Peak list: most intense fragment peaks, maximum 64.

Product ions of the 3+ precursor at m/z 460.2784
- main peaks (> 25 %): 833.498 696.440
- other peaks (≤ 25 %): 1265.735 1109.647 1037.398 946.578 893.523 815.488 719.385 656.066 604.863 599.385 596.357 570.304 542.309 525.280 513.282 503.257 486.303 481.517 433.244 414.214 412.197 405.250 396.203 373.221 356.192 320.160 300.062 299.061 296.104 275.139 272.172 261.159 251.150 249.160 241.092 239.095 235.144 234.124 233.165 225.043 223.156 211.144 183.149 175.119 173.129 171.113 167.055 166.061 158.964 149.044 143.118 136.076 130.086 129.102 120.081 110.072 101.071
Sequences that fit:
1. LGVYIHPIIPTR 98%
Chemical formula: C66H107N17O15
Calculated monoisotopic mass: 1377.8133 Da
Mass error: +0.1 ppm
Share of listed intensity explained: 79%
Source protein: Uncharacterized protein (NCAV_1579, A0A2K5AT13)
Position in protein: 94-105
Species: Candidatus Nitrosocaldus
Order not shown by the fragments: P10-T11
Matched peaks:
175.119	y1+
373.221	y3+
486.303	y4+
599.385	y5+
696.440	y6+
833.498	y7+
946.578	y8+
1109.647	y9+
604.863	y10++
1265.735	y11+
171.113	b2+
433.244	b4+
893.523	b8+
356.192	y3-NH3+
235.144	y4-NH3++
815.488	y7-H2O+
143.118	a2+
405.250	a4+
183.149	internal PI-CO
211.144	internal PI
223.156	internal IH-CO
251.150	internal IH
320.160	internal GVY
414.214	internal YIH
513.282	internal VYIH
110.072	imm. H
136.076	imm. Y

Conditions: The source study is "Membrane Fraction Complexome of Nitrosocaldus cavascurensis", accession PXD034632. The material is from Candidatus Nitrosocaldus cavascurensis. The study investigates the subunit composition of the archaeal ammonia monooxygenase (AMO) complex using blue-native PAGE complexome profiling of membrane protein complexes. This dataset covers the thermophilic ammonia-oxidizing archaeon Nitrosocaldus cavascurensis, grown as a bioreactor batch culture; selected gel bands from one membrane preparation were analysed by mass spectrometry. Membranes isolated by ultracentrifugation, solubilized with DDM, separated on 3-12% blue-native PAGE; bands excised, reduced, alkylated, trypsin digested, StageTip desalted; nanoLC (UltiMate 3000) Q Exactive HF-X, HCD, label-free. Sample conditions: material: cell membrane fraction; medium: freshwater medium with 1 mM ammonium chloride and 1 mM pyruvate; setting: bioreactor batch culture at 68 °C, pH 7.0; extract: n-dodecyl-beta-D-maltoside solubilized membrane proteins, blue-native PAGE gel bands. Digested with trypsin. Fragment peaks have been charge-reduced to 1+ wherever their charge could be determined.